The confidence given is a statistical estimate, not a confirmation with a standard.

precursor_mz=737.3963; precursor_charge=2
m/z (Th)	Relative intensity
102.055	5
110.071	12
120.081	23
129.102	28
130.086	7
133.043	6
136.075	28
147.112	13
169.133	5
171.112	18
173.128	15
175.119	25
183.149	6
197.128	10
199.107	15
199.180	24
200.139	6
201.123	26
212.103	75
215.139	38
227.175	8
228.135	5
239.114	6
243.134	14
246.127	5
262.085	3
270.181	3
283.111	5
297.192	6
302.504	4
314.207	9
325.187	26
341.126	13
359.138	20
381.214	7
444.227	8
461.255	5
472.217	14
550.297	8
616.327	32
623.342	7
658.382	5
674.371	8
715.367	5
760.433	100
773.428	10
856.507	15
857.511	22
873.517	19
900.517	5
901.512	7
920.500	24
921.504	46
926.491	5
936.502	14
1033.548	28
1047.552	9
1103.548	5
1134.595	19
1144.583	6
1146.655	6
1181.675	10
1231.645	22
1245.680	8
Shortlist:
#1 ELPTC(+57.02)LPIFLDR (confidence 0.90)
PTMs: carbamidomethylation on C5
Precursor error: +5.6 ppm
Share of listed intensity explained: 39%
Cleavages seen: 7 of 11
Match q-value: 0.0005
Protein: TATA-binding protein interacting (TIP20) domain-containing protein (A0A7M7G789)
Taxon: Nasonia vitripennis
Order not shown by the fragments: E1-L2, P7-I8, F9-D11
Marked peaks: 102.055 [a1], 120.081 [imm. F], 133.043 [imm. C(cam)], 175.119 [y1], 215.139 [a2], 243.134 [b2], 341.126 [PTC(+57.02)-H2O internal], 359.138 [PTC(+57.02) internal], 472.217 [LPTC(+57.02) internal], 550.297 [y4], 616.327 [y10²⁺], 760.433 [y6], 873.517 [y7], 1033.548 [y8], 1134.595 [y9], 1231.645 [y10]
Likely co-fragmented peptide: TVLIM(+15.99)ELINNVAK (2+), giving 147.112 [y1], 201.123 [b2], 314.207 [b3], 658.382 [y6], 900.517 [y8], 1047.552 [y9]

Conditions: The sample under study is from Nasonia vitripennis. Digested with trypsin. Analysis was carried out on Q Exactive HF.